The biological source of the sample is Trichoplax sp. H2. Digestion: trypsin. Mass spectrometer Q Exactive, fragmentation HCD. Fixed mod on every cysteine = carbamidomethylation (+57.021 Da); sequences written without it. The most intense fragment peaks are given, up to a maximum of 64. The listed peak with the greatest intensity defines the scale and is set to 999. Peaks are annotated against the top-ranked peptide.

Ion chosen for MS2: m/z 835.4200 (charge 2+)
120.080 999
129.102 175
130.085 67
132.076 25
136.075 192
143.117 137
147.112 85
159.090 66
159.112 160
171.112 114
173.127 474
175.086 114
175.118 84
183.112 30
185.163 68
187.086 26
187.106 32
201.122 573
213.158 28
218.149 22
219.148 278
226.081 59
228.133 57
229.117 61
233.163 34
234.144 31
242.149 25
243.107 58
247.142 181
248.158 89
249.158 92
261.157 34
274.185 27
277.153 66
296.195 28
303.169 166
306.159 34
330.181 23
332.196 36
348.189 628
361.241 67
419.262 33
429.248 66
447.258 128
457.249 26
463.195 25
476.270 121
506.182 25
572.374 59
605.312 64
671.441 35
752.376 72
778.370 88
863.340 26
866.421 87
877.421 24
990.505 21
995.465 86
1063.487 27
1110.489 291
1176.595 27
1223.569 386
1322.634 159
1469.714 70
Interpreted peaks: 147.112 [y1], 248.158 [y2], 361.241 [y3], 476.270 [y4], 605.312 [y5], 752.376 [y6], 866.421 [y7], 995.465 [y8], 1110.489 [y9], 1223.569 [y10], 1322.634 [y11], 1469.714 [y12], 201.122 [b2], 348.189 [b3], 447.258 [b4], 129.102 [y1-H2O], 130.085 [y1-NH3], 183.112 [b2-H2O], 330.181 [b3-H2O], 429.248 [b4-H2O], 173.127 [a2], 419.262 [a4], 185.163 [internal VL-CO], 213.158 [internal VL], 219.148 [internal FV-CO], 229.117 [internal LD], 233.163 [internal LF-CO], 247.142 [internal FV], 261.157 [internal LF], 506.182 [internal DENF], 120.080 [imm F]
Proposed sequence: SLFVLDENFEDLTK - 99%
Modifications: none
Elemental formula: C76H116N16O26
Theoretical neutral mass: 1668.8247 Da
Protein match: inositol-polyphosphate 5-phosphatase (TRIADDRAFT_31282, B3S8V9)
Position in protein: 43-56
Precursor neutral mass: 1668.825 Da